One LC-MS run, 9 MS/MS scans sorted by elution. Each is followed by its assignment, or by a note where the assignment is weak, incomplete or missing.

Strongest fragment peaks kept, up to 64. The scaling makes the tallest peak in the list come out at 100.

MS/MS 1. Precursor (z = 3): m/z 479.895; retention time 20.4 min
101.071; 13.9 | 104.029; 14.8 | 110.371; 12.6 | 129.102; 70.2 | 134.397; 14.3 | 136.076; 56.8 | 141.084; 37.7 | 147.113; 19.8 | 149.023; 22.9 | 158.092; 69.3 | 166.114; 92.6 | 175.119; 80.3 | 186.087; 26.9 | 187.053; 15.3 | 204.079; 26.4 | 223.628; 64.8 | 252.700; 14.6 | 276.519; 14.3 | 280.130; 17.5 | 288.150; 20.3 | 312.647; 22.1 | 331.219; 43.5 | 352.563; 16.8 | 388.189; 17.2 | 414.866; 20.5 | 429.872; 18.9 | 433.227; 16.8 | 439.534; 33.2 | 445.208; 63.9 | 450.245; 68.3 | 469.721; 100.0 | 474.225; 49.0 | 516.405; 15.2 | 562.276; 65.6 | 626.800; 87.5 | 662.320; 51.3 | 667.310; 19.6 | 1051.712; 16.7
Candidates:
#1 NAEK(+57.02)YAEEDRR (75%)
Fragment matches: 136.076: imm(Y); 158.092: a2; 166.114: y2(2+); 175.119: y1; 186.087: b2; 223.628: y3(2+); 288.150: y4(2+); 331.219: y2; 388.189: y6(2+); 469.721: y7(2+); 474.225: p-17(3+); 562.276: y8(2+); 626.800: y9(2+); 662.320: y10(2+)

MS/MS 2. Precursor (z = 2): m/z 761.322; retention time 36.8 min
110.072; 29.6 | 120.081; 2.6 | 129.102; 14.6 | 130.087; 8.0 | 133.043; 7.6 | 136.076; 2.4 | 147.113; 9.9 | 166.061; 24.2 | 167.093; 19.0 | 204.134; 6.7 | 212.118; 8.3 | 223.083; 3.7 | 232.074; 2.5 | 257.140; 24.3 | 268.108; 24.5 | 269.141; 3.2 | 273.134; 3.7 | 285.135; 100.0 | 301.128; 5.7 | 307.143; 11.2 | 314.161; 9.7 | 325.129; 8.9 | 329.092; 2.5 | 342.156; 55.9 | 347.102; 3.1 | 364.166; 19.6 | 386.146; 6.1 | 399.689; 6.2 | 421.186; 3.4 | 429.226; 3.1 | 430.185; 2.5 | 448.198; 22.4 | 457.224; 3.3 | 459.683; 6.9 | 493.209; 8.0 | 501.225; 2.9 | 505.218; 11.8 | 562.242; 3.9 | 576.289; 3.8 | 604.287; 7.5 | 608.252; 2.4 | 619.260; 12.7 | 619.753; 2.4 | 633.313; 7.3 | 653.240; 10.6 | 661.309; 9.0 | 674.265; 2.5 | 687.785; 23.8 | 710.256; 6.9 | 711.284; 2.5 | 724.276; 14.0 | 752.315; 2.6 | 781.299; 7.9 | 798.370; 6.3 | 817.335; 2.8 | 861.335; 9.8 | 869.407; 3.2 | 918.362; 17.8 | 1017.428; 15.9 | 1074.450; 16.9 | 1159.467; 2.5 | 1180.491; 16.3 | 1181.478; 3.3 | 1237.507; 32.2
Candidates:
#1 GFHYGVHAC(+57.02)EGC(+57.02)K (99%)
Modifications: carbamidomethylation on C9 and carbamidomethylation on C12; Stretches of unproven order: G1-H3
Fragment matches: 110.072: imm(H); 120.081: imm(F); 129.102: y1-18; 130.087: y1-17; 133.043: imm(C(cam)); 136.076: imm(Y); 147.113: y1; 307.143: y2; 314.161: a3; 329.092: internal-C(+57.02)EG-18; 342.156: b3; 347.102: internal-C(+57.02)EG; 364.166: y3; 399.689: b7(2+); 448.198: internal-FHY; 457.224: internal-HYGV; 493.209: y4; 505.218: b4; 562.242: b5; 608.252: b11(2+); 633.313: a6; 653.240: y5; 661.309: b6; 724.276: y6; 752.315: p-18(2+); 798.370: b7; 861.335: y7; 869.407: b8; 1017.428: y9; 1180.491: y10

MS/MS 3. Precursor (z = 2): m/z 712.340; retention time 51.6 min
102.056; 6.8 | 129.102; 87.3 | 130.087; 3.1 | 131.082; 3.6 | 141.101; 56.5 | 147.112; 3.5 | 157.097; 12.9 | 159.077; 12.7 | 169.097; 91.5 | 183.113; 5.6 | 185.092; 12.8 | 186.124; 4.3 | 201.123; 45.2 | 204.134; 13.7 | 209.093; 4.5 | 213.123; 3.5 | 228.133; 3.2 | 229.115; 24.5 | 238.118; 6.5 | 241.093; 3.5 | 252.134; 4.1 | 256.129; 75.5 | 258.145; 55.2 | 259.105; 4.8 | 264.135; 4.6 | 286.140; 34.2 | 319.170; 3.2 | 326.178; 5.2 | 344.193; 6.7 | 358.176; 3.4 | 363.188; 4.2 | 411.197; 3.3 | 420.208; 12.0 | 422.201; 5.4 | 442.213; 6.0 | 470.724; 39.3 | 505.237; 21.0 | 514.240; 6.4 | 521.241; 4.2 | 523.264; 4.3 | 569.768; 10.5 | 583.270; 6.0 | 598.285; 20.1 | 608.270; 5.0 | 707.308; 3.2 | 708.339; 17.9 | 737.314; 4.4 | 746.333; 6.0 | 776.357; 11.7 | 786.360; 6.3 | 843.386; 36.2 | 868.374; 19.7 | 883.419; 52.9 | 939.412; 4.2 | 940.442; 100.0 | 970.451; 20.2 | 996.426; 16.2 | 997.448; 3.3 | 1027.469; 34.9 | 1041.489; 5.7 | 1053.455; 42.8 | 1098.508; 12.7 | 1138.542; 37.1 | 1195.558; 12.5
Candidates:
#1 VEPASPPYYSE(+57.02)K (60%)
Fragment matches: 102.056: imm(E); 129.102: y1-18; 130.087: y1-17; 147.112: y1; 201.123: a2; 229.115: b2; 238.118: internal-PAS-18; 256.129: internal-PAS; 358.176: internal-PPY; 420.208: y3; 422.201: y6(2+); 470.724: y7(2+); 505.237: y8-18(2+); 514.240: y8(2+); 521.241: internal-PPYY; 583.270: y4; 598.285: y10(2+); 608.270: internal-PPYYS; 746.333: y5; 843.386: y6; 940.442: y7; 1027.469: y8; 1098.508: y9; 1195.558: y10

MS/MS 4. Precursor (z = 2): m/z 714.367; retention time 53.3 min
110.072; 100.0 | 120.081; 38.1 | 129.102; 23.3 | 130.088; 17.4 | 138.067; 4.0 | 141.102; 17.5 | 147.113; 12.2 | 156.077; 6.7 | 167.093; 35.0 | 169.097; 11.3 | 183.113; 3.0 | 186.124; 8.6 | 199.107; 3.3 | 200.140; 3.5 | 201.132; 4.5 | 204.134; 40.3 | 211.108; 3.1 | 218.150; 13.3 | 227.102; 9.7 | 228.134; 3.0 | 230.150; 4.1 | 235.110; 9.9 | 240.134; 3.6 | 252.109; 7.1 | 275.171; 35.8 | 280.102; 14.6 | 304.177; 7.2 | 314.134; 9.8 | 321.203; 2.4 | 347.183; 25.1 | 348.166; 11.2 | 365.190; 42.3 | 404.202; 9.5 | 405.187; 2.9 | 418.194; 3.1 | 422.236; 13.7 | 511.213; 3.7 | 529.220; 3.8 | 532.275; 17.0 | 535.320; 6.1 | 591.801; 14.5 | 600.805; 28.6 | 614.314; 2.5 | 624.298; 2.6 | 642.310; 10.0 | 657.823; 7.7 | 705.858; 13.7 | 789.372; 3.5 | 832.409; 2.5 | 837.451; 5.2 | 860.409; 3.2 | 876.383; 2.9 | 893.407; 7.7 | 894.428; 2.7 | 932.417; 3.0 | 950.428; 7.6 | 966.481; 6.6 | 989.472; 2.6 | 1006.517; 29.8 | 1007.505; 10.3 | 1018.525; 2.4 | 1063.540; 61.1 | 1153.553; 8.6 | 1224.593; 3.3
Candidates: no confident match

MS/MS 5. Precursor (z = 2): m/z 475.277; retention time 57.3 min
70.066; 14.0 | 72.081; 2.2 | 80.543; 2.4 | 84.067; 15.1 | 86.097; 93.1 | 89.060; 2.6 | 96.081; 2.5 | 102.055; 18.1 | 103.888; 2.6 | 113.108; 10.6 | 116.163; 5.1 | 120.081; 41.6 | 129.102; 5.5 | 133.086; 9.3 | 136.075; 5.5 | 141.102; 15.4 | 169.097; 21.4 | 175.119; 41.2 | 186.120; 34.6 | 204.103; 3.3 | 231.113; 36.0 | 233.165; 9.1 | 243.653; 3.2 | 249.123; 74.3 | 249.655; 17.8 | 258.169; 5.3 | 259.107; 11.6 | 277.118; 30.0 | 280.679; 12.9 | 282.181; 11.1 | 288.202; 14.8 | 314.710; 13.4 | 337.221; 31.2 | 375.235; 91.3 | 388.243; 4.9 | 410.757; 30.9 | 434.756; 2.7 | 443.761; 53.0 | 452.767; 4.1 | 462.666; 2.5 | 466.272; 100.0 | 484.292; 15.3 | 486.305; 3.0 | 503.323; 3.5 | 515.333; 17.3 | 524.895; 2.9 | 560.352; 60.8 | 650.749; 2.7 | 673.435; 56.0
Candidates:
#1 EFLK(+57.02)SLR (90%)
Modifications: carbamidomethylation on K4; Stretches of unproven order: none
Fragment matches: 86.097: imm(L/I); 102.055: a1; 120.081: imm(F); 175.119: y1; 249.123: a2; 259.107: b2-18; 277.118: b2; 280.679: y4(2+); 288.202: y2; 337.221: y5(2+); 375.235: y3; 410.757: y6(2+); 466.272: p-18(2+); 560.352: y4; 673.435: y5

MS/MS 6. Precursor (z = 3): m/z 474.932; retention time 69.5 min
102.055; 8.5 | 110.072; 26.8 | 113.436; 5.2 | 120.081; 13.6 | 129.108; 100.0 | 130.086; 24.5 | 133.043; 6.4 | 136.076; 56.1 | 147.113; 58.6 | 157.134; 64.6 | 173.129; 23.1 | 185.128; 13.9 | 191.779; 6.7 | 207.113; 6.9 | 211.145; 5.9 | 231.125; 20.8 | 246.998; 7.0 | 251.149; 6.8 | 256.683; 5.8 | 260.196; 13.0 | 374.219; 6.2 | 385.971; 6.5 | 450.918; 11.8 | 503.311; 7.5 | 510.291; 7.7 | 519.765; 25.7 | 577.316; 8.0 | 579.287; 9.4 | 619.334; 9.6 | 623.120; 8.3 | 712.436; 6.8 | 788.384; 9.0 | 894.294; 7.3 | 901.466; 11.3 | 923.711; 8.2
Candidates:
#1 ALAKHLYDSYIK picked at isotope +1 (99%)
Modifications: none; Species: Homo sapiens; Stretches of unproven order: A3-K4, Y7-D8, S9-Y10
Fragment matches: 110.072: imm(H); 130.086: y1-17; 136.076: imm(Y); 147.113: y1; 157.134: a2; 185.128: b2; 251.149: internal-HL; 260.196: y2; 450.918: y11(3+); 503.311: b5-18; 510.291: y4; 519.765: y8(2+); 619.334: y10(2+); 788.384: y6; 901.466: y7

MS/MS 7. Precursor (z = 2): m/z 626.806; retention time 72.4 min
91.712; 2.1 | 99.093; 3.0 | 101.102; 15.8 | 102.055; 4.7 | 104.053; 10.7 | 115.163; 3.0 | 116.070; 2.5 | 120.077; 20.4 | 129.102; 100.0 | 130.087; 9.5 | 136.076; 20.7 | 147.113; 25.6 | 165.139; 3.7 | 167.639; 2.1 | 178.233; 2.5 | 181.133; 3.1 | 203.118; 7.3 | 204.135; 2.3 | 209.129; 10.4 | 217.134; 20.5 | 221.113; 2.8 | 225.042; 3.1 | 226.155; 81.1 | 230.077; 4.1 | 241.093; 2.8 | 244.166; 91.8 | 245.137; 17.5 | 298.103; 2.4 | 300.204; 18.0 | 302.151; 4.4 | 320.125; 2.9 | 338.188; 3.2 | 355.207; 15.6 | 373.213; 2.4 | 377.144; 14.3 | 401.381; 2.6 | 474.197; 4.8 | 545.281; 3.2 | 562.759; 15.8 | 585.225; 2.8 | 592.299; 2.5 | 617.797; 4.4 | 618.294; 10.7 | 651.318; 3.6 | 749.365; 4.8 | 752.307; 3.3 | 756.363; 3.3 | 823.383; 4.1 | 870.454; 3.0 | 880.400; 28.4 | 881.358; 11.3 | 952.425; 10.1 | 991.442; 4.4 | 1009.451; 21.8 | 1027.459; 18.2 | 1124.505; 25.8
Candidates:
#1 KPFGD(+57.02)FMEPK (65%)
Fragment matches: 102.055: imm(E); 104.053: imm(M); 129.102: y1-18; 130.087: y1-17; 147.113: y1; 209.129: b2-17; 226.155: b2; 230.077: internal-GD(+57.02); 244.166: y2; 302.151: internal-PFG; 320.125: internal-D(+57.02)F; 373.213: y3; 377.144: internal-FGD(+57.02); 474.197: internal-PFGD(+57.02); 562.759: y9(2+); 617.797: p-18(2+); 618.294: p-17(2+); 651.318: y5; 749.365: b6; 752.307: internal-PFGD(+57.02)FM; 880.400: b7; 991.442: b8-18; 1009.451: b8; 1027.459: y8; 1124.505: y9

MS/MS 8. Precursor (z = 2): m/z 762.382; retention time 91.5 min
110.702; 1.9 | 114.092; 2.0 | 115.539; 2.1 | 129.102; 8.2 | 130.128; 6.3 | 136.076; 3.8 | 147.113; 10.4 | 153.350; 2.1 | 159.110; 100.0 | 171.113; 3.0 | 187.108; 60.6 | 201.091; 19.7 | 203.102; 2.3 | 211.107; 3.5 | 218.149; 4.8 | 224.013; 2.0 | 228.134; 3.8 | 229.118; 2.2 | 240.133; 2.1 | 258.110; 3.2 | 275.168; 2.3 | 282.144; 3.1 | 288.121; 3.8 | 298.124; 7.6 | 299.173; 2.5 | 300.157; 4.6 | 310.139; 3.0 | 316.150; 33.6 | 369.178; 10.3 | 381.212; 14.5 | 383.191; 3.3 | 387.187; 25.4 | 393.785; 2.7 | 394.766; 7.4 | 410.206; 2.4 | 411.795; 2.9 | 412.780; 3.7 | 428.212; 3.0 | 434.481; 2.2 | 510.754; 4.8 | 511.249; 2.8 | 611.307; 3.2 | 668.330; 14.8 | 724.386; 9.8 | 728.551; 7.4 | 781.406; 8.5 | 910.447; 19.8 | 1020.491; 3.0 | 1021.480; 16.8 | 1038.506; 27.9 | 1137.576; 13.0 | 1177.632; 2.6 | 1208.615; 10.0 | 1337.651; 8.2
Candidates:
#1 SVEAVQEITE(+57.02)YAK (50%)
#2 SVEAVQE(+57.02)ITEYAK (25%)
Same sequence; the site is what is uncertain.
Fragment matches, taking the likeliest candidate: 129.102: y1-18; 136.076: imm(Y); 147.113: y1; 159.110: a2; 171.113: internal-AV; 187.108: b2; 211.107: internal-VE-18; 218.149: y2; 228.134: internal-VQ; 229.118: internal-VE; 258.110: internal-QE; 282.144: internal-VEA-18; 288.121: internal-TE(+57.02); 299.173: internal-AVQ; 300.157: internal-VEA; 316.150: b3; 369.178: b4-18; 381.212: y3; 387.187: b4; 428.212: internal-EAVQ; 510.754: y8-18(2+); 511.249: y8-17(2+); 668.330: y5; 781.406: y6; 910.447: y7; 1020.491: y8-18; 1021.480: y8-17; 1038.506: y8; 1137.576: y9; 1208.615: y10; 1337.651: y11

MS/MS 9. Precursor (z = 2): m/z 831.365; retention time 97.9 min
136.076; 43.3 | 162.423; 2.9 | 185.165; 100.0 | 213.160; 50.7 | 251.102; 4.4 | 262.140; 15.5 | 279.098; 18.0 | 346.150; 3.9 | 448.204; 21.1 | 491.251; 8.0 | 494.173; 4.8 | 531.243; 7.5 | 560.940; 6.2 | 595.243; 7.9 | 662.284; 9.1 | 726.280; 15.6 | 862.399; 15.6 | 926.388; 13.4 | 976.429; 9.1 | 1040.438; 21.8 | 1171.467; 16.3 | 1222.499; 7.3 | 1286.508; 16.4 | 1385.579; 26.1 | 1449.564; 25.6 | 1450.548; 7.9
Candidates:
#1 VIYDMNSLMM(+15.99)GEDK (95%)
Modifications: oxidation on M10; Species: Homo sapiens; Stretches of unproven order: V1-I2, S7-L8, G11-E12, D13-K14
Fragment matches: 136.076: imm(Y); 185.165: a2; 213.160: b2; 251.102: internal-YD-28; 262.140: y2; 279.098: internal-YD; 448.204: y4; 491.251: b4; 531.243: y5-64; 595.243: y5; 662.284: y6-64; 726.280: y6; 862.399: y8-64; 926.388: y8; 1040.438: y9; 1286.508: y11; 1385.579: y12-64; 1449.564: y12

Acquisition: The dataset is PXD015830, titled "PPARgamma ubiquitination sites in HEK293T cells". organism=Homo sapiens. The study examines how the aryl hydrocarbon receptor acts as substrate receptor of the CUL4B E3 ubiquitin ligase to target PPARgamma for degradation. Gel bands of PPARgamma from HEK293T cells were analysed by LC-MS/MS to map its ubiquitination sites. SDS-PAGE gel bands destained, reduced with DTT, alkylated with iodoacetamide, in-gel trypsin digestion, peptides extracted with 60% ACN/0.1% TFA; LC-MS/MS on Q Exactive. Experimental condition: strain: HEK293T. Enzymatic digestion was performed using trypsin. For these measurements the instrument was Q Exactive.